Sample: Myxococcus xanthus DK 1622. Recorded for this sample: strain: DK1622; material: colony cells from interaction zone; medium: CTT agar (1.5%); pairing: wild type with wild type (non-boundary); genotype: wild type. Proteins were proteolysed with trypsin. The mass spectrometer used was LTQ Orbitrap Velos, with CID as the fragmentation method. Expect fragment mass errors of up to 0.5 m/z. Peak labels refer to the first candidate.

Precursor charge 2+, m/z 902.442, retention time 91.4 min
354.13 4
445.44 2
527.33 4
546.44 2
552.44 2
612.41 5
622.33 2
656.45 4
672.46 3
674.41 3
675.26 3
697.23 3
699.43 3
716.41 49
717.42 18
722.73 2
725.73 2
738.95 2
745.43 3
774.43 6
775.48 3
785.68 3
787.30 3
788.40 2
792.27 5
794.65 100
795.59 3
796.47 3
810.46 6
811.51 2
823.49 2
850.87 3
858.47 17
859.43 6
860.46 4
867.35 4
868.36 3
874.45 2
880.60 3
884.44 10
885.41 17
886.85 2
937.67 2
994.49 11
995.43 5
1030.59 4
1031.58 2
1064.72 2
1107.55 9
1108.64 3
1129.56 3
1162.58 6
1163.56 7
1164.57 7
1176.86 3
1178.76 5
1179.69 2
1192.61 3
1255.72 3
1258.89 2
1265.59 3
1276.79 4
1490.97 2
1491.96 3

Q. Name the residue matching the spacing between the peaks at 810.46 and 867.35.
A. The separation is 56.89, consistent with glycine (G) at residue mass 57.02.

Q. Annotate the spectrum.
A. y4 (546.44); y6 +VE (774.43); y8 +GY (994.49); y9 +L (1107.55); y10 +A (1178.76); y11 +S (1265.59); y14(2+) +PPQ (794.65); b8 (810.46); b9 +G (867.35); b10 +Y (1030.59); b11 +V (1129.56); y6 13C (775.48); b8 13C (811.51); b9 13C (868.36); y8 13C (995.43); b10 13C (1031.58); y9 13C (1108.64); y10 13C (1179.69)

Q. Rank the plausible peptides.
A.
1) DTPPQSALGYVEELER (confidence 0.99)

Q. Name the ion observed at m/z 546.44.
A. The peak at m/z 546.44 is the ion y4, which here means the last 4 residues (ELER), charge 1+.

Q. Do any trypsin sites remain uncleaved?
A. No.

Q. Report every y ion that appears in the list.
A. y4, y6, y8, y9, y10, y11 and y14.

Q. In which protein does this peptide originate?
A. 2,3-bisphosphoglycerate-independent phosphoglycerate mutase (gpmI, Q1DCX8), residues 155 to 170.